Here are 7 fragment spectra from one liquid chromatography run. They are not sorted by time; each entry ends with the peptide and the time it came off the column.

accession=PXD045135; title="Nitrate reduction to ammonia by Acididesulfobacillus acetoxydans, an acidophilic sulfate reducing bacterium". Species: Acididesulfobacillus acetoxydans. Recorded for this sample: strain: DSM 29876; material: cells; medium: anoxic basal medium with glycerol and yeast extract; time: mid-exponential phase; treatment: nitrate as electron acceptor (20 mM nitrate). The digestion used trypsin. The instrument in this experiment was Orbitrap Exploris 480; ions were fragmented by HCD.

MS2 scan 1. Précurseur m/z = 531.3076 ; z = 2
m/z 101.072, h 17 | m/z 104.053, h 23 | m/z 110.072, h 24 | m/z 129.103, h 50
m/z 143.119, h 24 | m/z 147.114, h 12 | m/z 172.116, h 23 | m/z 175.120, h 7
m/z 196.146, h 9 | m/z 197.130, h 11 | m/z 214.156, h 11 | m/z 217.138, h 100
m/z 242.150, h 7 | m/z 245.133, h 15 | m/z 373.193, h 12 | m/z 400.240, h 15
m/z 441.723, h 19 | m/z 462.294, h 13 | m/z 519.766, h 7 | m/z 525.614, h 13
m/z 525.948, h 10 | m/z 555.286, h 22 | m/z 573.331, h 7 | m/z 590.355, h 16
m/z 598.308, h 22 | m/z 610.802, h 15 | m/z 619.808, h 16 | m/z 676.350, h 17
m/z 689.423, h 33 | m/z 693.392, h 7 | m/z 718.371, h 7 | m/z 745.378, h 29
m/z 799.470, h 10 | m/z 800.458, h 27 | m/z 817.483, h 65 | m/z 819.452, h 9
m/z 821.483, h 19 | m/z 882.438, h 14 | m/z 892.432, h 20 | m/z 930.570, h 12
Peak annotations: y1 +K (147.114); y4 +TTL (462.294); y5 +Q (590.355); y6 +V (689.423); y7 +Q (817.483); y8 +I (930.570); b2 +MI (245.133); b3 +Q (373.193); y1-H2O (129.103); y5-NH3 (573.331); y7-H2O (799.470); y7-NH3 (800.458); y7-H2O++ (400.240); a2 (217.138); IQ-CO internal (214.156); IQ internal (242.150); imm. Q (101.072); imm. M (104.053)
Proposed sequence: MIQVQTTLK
Match probability: 0.99
Other candidates: n/a
RT: 18.7 min

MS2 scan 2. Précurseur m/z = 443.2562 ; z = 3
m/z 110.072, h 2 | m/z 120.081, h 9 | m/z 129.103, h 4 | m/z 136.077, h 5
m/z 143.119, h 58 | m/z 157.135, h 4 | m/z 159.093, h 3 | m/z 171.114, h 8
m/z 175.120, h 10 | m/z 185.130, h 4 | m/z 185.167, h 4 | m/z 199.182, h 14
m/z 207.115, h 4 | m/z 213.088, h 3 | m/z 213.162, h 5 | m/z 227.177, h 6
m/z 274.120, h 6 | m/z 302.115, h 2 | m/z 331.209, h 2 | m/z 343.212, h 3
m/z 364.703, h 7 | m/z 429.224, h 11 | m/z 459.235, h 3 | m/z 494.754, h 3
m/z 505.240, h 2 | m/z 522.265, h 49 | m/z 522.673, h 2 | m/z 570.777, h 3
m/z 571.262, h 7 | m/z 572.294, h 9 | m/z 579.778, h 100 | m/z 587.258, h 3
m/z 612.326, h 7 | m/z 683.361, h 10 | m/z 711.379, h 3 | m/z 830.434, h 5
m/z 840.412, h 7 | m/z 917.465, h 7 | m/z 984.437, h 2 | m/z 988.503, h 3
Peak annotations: y1 +R (175.120); y5 (612.326); y6 +A (683.361); y7 +F (830.434); y8 +S (917.465); y8++ (459.235); y9 +A (988.503); y9++ (494.754); b2 +II (227.177); a2 (199.182); imm. H (110.072); imm. F (120.081)
Proposed sequence: IILASFASNVHR
Match probability: 0.99
Other candidates: n/a
RT: 24.2 min

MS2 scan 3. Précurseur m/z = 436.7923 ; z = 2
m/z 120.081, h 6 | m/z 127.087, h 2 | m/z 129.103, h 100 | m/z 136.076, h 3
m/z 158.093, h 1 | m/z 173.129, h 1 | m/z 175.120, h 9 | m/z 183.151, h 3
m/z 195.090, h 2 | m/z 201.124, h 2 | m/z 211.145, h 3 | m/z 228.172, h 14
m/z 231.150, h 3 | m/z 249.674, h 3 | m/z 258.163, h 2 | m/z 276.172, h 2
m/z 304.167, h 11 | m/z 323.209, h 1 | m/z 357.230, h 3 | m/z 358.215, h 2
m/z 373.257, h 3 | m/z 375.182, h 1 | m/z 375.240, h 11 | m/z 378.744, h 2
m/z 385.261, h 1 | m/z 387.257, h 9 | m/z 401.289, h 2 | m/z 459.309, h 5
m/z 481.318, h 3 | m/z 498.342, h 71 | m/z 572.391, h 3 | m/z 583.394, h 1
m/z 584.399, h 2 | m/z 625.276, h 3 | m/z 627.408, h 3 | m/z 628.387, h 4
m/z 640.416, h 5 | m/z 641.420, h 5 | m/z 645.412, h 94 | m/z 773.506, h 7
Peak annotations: y1 +R (175.120); y3 +LI (401.289); y4 +P (498.342); y4++ (249.674); y5 +F (645.412); y5++ (323.209); y6 +K (773.506); y6++ (387.257); b2 +VK (228.172); b3 +F (375.240); y1-NH3 (158.093); y4-NH3 (481.318); y5-NH3 (628.387); y6-NH3++ (378.744); b2-NH3 (211.145); b3-H2O (357.230); b3-NH3 (358.215); KF internal (276.172); imm. F (120.081)
Proposed sequence: VKFPLIR
Match probability: 0.99
Other candidates: n/a
RT: 21.4 min

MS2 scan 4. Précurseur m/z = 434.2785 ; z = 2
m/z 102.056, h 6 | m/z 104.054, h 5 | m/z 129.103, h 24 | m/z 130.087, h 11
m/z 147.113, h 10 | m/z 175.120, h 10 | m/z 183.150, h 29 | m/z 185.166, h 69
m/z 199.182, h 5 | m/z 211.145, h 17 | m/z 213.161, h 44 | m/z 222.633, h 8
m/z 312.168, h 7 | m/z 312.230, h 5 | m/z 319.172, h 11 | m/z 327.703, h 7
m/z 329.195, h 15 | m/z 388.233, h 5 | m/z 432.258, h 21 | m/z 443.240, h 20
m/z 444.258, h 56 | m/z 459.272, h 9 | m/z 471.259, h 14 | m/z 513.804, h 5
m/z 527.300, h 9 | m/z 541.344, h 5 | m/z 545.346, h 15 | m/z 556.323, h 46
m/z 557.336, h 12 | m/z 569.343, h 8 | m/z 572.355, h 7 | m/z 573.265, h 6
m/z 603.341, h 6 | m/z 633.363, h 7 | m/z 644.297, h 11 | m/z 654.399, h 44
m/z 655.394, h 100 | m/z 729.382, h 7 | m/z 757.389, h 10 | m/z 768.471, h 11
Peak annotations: y1 +R (175.120); y3 +PG (329.195); y4 +N (443.240); y5 +L (556.323); y6 +V (655.394); y7 +L (768.471); b2 +VL (213.161); b3 +V (312.230); y3-NH3 (312.168); a2 (185.166)
Proposed sequence: VLVLNPGR
Match probability: 0.99
Other candidates: n/a
RT: 15.9 min

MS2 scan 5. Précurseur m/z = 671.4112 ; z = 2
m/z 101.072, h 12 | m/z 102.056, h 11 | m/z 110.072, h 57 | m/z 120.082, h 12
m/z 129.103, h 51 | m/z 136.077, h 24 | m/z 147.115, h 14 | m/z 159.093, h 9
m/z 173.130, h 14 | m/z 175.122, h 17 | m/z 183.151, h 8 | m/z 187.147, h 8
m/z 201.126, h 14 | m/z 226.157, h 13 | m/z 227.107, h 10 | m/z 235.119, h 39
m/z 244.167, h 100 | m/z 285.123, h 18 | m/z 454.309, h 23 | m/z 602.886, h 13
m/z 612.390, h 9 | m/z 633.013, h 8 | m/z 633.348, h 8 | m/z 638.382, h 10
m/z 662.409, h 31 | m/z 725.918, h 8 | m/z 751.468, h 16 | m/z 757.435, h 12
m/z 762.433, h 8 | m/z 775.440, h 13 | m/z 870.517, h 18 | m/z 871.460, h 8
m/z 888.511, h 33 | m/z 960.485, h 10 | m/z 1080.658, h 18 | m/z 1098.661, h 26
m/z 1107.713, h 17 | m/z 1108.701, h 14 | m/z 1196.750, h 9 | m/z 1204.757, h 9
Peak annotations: y1 +K (147.115); y2 +P (244.167); y4 +PI (454.309); y10 (1107.713); y11 +P (1204.757); y11++ (602.886); b2 +HP (235.119); b7 (775.440); b8 +L (888.511); b10 +PI (1098.661); y1-H2O (129.103); y2-H2O (226.157); b7-H2O (757.435); b8-H2O (870.517); b10-H2O (1080.658); parent-H2O++ (662.409); imm. H (110.072); imm. W (159.093)
Proposed sequence: HPGIAWLLPIPK
Match probability: 0.99
Other candidates: n/a
RT: 34.4 min

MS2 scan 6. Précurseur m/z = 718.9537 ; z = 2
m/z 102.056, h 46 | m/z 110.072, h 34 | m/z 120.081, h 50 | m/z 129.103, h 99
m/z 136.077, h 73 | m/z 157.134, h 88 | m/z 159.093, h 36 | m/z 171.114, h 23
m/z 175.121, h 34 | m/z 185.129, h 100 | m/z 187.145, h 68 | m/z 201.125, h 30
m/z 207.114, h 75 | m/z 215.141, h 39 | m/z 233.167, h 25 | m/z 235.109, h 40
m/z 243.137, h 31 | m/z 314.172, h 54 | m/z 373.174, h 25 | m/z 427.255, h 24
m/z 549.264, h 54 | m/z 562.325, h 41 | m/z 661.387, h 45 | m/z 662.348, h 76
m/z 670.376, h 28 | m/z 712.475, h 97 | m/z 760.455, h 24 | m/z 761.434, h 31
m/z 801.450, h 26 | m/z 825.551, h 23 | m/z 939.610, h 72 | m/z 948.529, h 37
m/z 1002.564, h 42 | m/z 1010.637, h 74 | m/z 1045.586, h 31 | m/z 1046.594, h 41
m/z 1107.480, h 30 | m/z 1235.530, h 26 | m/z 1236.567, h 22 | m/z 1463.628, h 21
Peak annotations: y1 +R (175.121); y6 (712.475); y7 +I (825.551); y8 +N (939.610); y9 +A (1010.637); b2 +AL (185.129); b3 +E (314.172); b4 +I (427.255); a2 (157.134); imm. E (102.056)
Proposed sequence: ALEIANITLPILR
Match probability: 0.99
Other candidates: n/a
RT: 42.6 min

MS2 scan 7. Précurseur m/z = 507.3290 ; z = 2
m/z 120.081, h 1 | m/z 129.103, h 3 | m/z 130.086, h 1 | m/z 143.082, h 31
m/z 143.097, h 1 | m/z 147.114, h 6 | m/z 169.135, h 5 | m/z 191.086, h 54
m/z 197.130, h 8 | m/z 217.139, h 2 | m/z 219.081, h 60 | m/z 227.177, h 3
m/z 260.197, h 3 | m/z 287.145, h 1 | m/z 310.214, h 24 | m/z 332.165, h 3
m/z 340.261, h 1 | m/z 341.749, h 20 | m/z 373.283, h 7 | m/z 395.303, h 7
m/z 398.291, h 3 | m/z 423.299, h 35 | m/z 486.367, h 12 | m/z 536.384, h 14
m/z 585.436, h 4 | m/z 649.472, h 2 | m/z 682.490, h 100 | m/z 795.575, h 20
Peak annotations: y1 +K (147.114); y2 +I (260.197); y3 +L (373.283); y4 +L (486.367); y5 +V (585.436); y6 +P (682.490); y6++ (341.749); y7 +I (795.575); y7++ (398.291); b2 +SM (219.081); b3 +I (332.165); y1-H2O (129.103); y1-NH3 (130.086); a2 (191.086); PV-CO internal (169.135); PV internal (197.130); LL internal (227.177); IPV internal (310.214); LLI internal (340.261); IPVL internal (423.299); PVLLI internal (536.384)
Proposed sequence: SMIPVLLIK
Match probability: 0.99
Other candidates: n/a
RT: 34.3 min